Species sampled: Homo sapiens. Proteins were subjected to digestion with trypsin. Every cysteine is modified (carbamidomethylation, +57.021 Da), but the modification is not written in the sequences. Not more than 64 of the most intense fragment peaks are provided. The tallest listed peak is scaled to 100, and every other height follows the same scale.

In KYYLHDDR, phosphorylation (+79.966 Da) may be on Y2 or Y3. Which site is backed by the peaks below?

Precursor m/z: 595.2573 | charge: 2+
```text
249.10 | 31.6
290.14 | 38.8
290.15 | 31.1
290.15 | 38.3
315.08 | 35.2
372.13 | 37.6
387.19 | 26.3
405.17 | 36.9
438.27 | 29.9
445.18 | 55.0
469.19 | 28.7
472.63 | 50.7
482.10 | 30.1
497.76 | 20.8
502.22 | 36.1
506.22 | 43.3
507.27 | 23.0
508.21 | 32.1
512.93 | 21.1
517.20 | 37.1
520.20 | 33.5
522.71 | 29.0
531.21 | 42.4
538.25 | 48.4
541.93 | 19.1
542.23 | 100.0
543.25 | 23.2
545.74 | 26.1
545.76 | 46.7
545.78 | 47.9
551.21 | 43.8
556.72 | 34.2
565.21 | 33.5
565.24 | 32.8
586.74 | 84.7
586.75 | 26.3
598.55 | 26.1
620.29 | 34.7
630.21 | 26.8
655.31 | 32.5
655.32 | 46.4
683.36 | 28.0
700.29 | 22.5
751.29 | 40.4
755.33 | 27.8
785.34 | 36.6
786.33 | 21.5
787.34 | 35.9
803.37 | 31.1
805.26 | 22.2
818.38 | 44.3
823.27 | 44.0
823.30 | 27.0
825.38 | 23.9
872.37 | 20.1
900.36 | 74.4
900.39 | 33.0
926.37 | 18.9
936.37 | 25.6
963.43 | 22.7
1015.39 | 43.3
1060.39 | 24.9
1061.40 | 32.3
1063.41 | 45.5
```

KY[Phospho]YLHDDR, modified at Y2. b(2) at 372.13 and y(6) at 818.38: consistent with Y2, not with Y3.

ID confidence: very strong
Peak annotations:
290.15 → y(2)
372.13 → b(2)
405.17 → y(3)
508.21 → b(7)^2+
531.21 → y(7)^2+
542.23 → y(4)
586.74 → p-NH3^2+
655.31 → y(5)
785.34 → b(5)
818.38 → y(6)
872.37 → a(6)
900.36 → b(6)
1015.39 → b(7)
1061.40 → y(7)